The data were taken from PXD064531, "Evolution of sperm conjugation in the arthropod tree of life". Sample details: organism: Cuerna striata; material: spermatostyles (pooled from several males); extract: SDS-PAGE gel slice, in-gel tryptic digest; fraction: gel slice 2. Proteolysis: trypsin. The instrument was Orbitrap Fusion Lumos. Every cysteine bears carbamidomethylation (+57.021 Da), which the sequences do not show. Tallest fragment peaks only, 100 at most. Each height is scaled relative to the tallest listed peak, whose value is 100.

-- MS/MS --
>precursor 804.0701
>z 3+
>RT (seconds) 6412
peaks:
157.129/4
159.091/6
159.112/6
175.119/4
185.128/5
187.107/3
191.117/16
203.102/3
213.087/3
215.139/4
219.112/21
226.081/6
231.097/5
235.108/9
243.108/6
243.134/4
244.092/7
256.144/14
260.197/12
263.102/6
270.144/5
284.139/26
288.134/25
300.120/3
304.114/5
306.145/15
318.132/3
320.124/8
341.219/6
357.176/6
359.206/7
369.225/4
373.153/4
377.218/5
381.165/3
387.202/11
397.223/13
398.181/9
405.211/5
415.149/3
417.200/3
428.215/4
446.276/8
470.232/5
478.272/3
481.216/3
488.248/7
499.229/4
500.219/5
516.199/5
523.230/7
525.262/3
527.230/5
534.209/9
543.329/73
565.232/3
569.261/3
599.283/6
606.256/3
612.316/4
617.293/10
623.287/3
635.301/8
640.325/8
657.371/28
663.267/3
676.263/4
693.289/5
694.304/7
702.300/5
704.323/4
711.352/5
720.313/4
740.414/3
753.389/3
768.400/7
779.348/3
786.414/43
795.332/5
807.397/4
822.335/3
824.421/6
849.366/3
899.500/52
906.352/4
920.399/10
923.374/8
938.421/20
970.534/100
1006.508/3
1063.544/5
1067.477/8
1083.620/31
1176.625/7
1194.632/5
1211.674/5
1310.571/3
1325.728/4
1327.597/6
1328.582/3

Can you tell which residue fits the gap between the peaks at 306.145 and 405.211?
The peaks are 99.066 apart, matching valine (V) with residue mass 99.068.

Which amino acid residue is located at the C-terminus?
K = lysine.

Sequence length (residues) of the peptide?
Its length is 21 residues.

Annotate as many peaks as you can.
260.197 [y2+ +LK] | 446.276 [y3+ +W] | 543.329 [y4+ +P] | 657.371 [y5+ +N] | 786.414 [y6+ +E] | 899.500 [y7+ +I] | 970.534 [y8+ +A] | 1083.620 [y9+ +L] | 1211.674 [y10+ +Q] | 1325.728 [y11+ +N] | 219.112 [b2+ +FA] | 306.145 [b3+ +S] | 405.211 [b4+ +V] | 635.301 [b6+ +TE] | 768.400 [y6-H2O+] | 288.134 [b3-H2O+] | 387.202 [b4-H2O+] | 488.248 [b5-H2O+] | 617.293 [b6-H2O+] | 704.323 [b7-H2O+] | 920.399 [b9-H2O+] | 1067.477 [b10-H2O+] | 191.117 [a2+] | 377.218 [a4+] | 159.112 [SV-CO internal] | 185.128 [LA internal] | 187.107 [SV internal] | 203.102 [TE-CO internal] | 213.087 [TE-H2O internal] | 215.139 [IE-CO internal] | 226.081 [EN-H2O internal] | 231.097 [TE internal] | 243.108 [NQ internal] | 243.134 [IE internal] | 244.092 [EN internal] | 256.144 [PW-CO internal] | 284.139 [PW internal] | 300.120 [TES-H2O internal] | 304.114 [STD internal] | 318.132 [TES internal] | 357.176 [IEN internal] | 397.223 [PWL internal] | 398.181 [NPW internal] | 417.200 [SVTE internal] | 428.215 [AIEN internal] | 159.091 [imm(W)]

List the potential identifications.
{"FASVTESTDFNQLAIENPWLK": "very strong"}
Apparently also in the isolation window: DFGIIDEILDHPPK (2+), giving 263.102 [b2+] | 320.124 [b3+] | 341.219 [y3+] | 1063.544 [y9+] | 1176.625 [y10+]